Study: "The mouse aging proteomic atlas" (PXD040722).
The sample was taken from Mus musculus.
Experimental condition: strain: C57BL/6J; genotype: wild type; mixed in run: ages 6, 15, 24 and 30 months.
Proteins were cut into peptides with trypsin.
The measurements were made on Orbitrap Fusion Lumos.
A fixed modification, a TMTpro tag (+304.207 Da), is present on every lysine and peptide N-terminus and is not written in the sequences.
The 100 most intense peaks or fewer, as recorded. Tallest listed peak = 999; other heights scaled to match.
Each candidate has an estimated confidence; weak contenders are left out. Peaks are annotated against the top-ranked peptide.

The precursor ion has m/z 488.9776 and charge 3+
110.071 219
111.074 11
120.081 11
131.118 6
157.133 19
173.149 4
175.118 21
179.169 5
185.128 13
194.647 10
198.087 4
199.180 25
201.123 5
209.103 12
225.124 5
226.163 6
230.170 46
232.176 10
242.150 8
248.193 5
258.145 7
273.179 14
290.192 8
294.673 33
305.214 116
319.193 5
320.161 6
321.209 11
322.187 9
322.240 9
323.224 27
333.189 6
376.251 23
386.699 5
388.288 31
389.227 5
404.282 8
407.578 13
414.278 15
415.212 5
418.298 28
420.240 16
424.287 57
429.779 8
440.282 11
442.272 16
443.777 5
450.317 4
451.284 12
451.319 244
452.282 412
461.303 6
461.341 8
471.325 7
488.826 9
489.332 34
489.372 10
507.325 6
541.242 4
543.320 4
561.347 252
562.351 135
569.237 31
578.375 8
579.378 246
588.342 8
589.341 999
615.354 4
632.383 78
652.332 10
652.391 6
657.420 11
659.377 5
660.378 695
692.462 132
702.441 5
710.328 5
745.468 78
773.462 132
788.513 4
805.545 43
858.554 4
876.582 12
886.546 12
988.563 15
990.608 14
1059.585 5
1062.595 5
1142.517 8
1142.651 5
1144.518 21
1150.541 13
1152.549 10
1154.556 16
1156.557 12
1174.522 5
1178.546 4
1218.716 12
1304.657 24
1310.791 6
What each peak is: 110.071 H immonium | 111.074 H immonium isotope | 120.081 F immonium | 157.133 internal AL-CO | 185.128 internal AL | 209.103 internal HA | 226.163 y1++ | 242.150 internal IQ | 290.192 y2++ | 305.214 intact tag | 322.187 internal HAL | 424.287 a1 | 443.777 b5++ | 451.319 y1 | 452.282 b1 | 507.325 y6++ | 561.347 a2 | 562.351 a2 isotope | 579.378 y2 | 589.341 b2 | 632.383 a3 | 660.378 b3 | 692.462 y3 | 745.468 a4 | 773.462 b4 | 788.513 y4-NH3 | 805.545 y4 | 858.554 a5 | 876.582 y5 | 886.546 b5
Suggested sequence: FHALIQK [very strong, 99%]
Molecular formula: C57[13C]14H115N13[15N]4O15
Theoretical neutral mass: 1463.9110 Da
Intensity explained: 83%
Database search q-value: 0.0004
Protein match: Ubiquitin carboxyl-terminal hydrolase MINDY-3 (Mindy3, Q9CV28)
Protein's organism: Mus musculus